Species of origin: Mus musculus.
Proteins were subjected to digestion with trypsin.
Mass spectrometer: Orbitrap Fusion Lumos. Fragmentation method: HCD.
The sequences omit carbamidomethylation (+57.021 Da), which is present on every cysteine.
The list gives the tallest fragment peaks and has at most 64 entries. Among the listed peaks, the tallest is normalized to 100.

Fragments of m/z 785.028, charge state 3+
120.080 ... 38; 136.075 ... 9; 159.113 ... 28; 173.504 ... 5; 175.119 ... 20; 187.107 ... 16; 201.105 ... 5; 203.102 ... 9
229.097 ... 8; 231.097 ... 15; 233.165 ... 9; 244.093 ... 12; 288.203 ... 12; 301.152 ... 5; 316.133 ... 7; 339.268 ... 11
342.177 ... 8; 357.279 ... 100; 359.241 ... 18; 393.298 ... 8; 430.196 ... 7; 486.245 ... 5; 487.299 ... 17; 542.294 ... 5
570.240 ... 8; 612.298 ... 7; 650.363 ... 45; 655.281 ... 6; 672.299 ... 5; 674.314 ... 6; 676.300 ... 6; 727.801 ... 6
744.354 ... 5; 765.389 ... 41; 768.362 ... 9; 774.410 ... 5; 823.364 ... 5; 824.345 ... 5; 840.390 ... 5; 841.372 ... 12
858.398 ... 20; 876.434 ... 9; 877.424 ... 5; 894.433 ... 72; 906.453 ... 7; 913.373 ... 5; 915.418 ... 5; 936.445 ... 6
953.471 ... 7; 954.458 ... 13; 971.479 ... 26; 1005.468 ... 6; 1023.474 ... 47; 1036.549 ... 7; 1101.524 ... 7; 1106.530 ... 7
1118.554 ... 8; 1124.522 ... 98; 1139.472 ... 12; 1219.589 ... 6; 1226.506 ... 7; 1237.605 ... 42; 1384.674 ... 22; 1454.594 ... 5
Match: LQTTDNLLPMSPEEFDEMSR - 90%
Calculated mass: 2352.0614 Da
Bonds covered: 5 of 19
Source protein: Signal transducer and activator of transcription 1 (Stat1, P42225)
Residues the ladder does not order: L1-L8, P9-M10, P12-E13, E14-S19
Ion assignments:
120.08: immonium F
175.12: y1
570.24: y9 2+
727.80: y12 2+
913.37: y7
1139.47: y9
1226.51: y10
1454.59: y12
Likely co-fragmented peptide: SVNESLNNLFITEEDYQALR, 3+, precursor 785.72. Ions: b2 187.11, y2 288.20, b3 301.15, y3 359.24, b4 430.20, y4 487.30, y5 650.36, b7 744.35, y6 765.39, b8 858.40, y7 894.43, b9 971.48, y8 1023.47, b10 1118.55, y9 1124.52, y10 1237.61, y11 1384.67